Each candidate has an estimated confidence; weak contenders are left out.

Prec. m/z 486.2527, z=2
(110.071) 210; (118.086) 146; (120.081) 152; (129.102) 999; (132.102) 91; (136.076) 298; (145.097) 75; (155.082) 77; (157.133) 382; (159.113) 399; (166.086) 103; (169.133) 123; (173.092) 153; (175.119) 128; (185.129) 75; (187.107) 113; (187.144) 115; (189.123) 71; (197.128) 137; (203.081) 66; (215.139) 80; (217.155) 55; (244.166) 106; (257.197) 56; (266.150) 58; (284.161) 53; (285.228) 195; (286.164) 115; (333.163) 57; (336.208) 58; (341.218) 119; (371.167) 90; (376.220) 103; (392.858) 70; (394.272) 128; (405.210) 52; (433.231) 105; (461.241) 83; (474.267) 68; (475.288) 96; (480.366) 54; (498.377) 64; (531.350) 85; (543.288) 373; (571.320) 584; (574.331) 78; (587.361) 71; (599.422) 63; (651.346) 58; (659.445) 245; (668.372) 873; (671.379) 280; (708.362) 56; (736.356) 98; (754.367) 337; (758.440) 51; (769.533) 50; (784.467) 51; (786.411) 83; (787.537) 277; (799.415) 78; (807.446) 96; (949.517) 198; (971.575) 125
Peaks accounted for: y_6 (668.372); y_5 (571.320); b_2 (173.092); y_1 (175.119); y_5++ (286.164); y_7 (799.415); b_2-H2O (155.082); a_2 (145.097); y_4 (474.267); y_6-NH3 (651.346); internal PPA (266.150)
Best candidate: ATMPPAVER
Match probability: 99%
Not ruled out: none found
PTMs: none | Elemental formula: C41H70N12O13S | Calculated monoisotopic mass: 970.4906 Da | Precursor error: +0.3 ppm | Explained intensity: 23% | Bonds covered: 5 of 8 | From protein: Probable ATP-dependent RNA helicase DDX23 (DDX23, Q9BUQ8) | Position in protein: 607-615 | Taxon: Homo sapiens

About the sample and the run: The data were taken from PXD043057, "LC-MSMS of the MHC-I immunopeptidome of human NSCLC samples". The specimen is from Homo sapiens. Recorded for this sample: material: lung tumor tissue; clinical group: non-small cell lung carcinoma; extract: MHC class I immunoprecipitation (W6/32), eluted peptides. Data were acquired on peptides that had not been treated with a protease. Note that the instrument was orbitrap.